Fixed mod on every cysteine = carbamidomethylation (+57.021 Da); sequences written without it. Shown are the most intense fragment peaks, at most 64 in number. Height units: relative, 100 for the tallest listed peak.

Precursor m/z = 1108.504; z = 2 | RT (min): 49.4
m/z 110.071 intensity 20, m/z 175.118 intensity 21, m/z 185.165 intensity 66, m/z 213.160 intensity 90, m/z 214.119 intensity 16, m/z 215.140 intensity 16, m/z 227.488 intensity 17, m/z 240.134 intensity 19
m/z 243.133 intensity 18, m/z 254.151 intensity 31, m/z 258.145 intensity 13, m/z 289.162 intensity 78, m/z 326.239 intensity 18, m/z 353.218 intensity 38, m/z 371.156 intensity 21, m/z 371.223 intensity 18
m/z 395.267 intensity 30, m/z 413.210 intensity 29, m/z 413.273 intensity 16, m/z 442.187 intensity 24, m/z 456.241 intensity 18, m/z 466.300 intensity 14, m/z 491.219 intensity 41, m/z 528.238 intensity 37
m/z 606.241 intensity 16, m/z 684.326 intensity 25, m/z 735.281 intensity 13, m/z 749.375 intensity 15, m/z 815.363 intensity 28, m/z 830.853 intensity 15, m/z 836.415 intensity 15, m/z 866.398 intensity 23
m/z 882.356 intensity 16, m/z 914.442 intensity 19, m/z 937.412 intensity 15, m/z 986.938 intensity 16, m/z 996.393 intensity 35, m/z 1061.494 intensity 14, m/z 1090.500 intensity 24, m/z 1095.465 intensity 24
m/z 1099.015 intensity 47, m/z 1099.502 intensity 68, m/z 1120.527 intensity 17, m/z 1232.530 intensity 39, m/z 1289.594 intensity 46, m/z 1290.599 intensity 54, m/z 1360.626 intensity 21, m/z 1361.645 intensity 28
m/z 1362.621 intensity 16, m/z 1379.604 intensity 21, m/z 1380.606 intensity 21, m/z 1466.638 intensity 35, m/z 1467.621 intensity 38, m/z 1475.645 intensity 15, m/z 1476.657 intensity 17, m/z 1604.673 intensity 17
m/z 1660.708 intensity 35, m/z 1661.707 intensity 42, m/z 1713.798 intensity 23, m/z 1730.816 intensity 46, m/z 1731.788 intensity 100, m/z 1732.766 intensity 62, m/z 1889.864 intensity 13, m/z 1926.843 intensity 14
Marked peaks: 175.118 y1 +R, 289.162 y2 +N, 491.219 y4 +SD, 606.241 y5 +D, 735.281 y6 +E, 882.356 y7 +F, 996.393 y8 +N, 1095.465 y9 +V, 1232.530 y10 +H, 1379.604 y11 +F, 1466.638 y12 +S, 1660.708 y14 +GH, 830.853 y14++, 937.412 y16++ +NV, 986.938 y17++ +V, 243.133 b2 +EI, 456.241 b4 +VN, 836.415 b8, 1926.843 b17, 215.140 a2, 1099.015 parent-H2O++, 1099.502 parent-NH3++, 110.071 imm. H, 1380.606 y11 isotope, 1661.707 y14 isotope
Peptide: EIVNVGHSFHVNFEDSDNR picked at isotope +1
Estimated probability: 90%
Monoisotopic mass: 2214.0090 Da | Bond coverage: 15 of 18

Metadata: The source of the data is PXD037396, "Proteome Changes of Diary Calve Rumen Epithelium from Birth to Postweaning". The biological material was derived from Bos taurus. Sample details: strain: Holstein; material: rumen epithelium. Cleaved with trypsin. Instrument: Q Exactive HF; fragmentation: HCD.